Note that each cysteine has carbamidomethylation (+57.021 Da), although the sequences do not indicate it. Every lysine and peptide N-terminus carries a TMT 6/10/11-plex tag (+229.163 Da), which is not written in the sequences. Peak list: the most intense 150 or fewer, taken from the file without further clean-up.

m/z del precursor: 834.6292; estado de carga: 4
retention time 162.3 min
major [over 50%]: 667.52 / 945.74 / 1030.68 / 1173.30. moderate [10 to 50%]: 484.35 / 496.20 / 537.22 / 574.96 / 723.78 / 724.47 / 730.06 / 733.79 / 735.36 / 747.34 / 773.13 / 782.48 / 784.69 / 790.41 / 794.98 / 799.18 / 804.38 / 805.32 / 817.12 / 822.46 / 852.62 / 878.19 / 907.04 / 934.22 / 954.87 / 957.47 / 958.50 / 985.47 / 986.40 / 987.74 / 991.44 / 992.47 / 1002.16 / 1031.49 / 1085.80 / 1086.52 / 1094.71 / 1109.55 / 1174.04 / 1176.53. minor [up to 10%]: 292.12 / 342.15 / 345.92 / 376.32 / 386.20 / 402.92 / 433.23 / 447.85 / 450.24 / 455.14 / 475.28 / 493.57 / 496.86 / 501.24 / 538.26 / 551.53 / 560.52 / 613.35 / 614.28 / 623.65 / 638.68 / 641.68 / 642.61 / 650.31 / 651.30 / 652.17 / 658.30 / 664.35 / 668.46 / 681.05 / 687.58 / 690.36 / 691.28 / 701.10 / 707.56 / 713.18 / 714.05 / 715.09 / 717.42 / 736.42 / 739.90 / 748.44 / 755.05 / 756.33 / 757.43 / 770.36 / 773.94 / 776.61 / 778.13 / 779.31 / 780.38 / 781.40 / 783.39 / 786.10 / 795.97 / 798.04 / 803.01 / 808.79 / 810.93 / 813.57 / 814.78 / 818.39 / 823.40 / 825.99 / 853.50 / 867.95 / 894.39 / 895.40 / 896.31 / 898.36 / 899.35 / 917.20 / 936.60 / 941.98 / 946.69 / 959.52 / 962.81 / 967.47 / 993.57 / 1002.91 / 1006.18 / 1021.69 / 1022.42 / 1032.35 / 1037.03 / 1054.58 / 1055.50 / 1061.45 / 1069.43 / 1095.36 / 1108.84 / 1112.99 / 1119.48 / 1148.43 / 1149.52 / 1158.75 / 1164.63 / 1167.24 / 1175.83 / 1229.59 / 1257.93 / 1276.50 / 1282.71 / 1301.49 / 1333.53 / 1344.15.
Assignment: GVDYASYYQGLWDCHGDQPDELSFQR [secure]
Monoisotopic mass: 3334.4828 Da
Precursor error: +1.5 ppm
Share of listed intensity explained: 51%
Cleavages seen: 19 of 25
Protein: Src kinase-associated phosphoprotein 1 (SKAP1, Q86WV1)
Position in protein: 292-317
Protein's organism: Homo sapiens
Marked peaks: y3 at 450.24; y4 at 537.22; y5 at 650.31; y6 at 779.31; y7 at 894.39; y8 at 991.44; y8^2 at 496.20; y9 at 1119.48; y13^2 at 794.98; y14^2 at 852.62; y16^2 at 1002.16; y17^2 at 1030.68; y17^3 at 687.58; y18^2 at 1094.71; y18^3 at 730.06; y19^2 at 1175.83; y20^2 at 1257.93; y21^3 at 867.95; b2 at 386.20; b3 at 501.24; b4 at 664.35; b5 at 735.36; b6 at 822.46; b7 at 985.47; b8 at 1148.43; b9 at 1276.50; b10 at 1333.53; b10^2 at 667.52; b12^2 at 817.12; b14^2 at 954.87; b18^2 at 1173.30; b6-H2O at 804.38; a7 at 957.47; y15^2 or y23^3 at 945.74; y4+i at 538.26; b5+i at 736.42; y6+i at 780.38; b6-H2O+i at 805.32; b6+i at 823.40; b7+i at 986.40; y8+i at 992.47

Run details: The origin of the sample is Homo sapiens. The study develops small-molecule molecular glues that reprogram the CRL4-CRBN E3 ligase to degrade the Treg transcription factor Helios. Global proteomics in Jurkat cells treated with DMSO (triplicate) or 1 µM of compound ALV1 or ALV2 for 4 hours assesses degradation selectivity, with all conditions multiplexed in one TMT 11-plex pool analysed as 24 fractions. Experimental condition: run type: fraction series; strain: Jurkat; material: cells; health: T-cell acute lymphoblastic leukemia cell line; time: 4 hours; tmt channels: vehicle (DMSO) x3, ALV1 1 µM, ALV2 1 µM; fraction: 4. Digestion of the proteins employed trypsin. The instrument was Orbitrap Fusion Lumos, and the fragmentation method was CID. Low-resolution MS/MS; allow 0.5 m/z on fragment masses.